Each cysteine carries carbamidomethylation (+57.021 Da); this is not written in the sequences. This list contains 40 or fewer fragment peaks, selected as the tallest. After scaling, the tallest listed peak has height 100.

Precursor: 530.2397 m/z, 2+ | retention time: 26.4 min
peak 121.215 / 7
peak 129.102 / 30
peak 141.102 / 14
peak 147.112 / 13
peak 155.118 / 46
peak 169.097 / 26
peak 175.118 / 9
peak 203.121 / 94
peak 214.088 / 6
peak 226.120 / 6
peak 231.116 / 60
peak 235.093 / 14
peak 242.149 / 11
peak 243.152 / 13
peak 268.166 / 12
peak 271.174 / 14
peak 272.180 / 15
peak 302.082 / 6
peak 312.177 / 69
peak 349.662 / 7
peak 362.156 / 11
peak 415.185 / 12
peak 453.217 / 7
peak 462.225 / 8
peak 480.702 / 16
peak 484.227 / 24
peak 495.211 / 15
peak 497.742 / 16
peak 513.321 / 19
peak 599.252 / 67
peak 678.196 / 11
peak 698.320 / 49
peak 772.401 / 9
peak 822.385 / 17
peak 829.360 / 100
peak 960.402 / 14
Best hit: VMMVN[Deamidated]GDHR (confident)
Modified residues: deamidation on N5; Precursor mass error: +1.0 ppm; Matched intensity: 61%; Cleavages seen: 7 of 8; Protein match: Histone-lysine N-methyltransferase EZH2 (EZH2, Q15910); Observed mass: 1058.465 Da; Order not shown by the fragments: G6-D7
Fragment matches: 175.118 [y(1)]; 203.121 [a(2)]; 231.116 [b(2)]; 312.177 [y(2)]; 349.662 [y(6)++]; 362.156 [b(3)]; 415.185 [y(7)++]; 480.702 [y(8)++]; 484.227 [y(4)]; 599.252 [y(5)]; 698.320 [y(6)]; 829.360 [y(7)]; 960.402 [y(8)]

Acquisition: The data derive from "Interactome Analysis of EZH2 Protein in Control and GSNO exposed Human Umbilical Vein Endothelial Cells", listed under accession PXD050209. The sample analysed here came from Homo sapiens. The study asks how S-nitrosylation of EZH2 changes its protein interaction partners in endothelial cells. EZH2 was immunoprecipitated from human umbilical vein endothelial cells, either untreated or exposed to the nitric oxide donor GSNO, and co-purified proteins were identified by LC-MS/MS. Sample conditions: strain: HUVEC; material: endothelial cell lysate; extract: EZH2 immunoprecipitate. Enzymatic digestion was performed using trypsin. Note that the data were acquired on Orbitrap Exploris 240 with HCD fragmentation.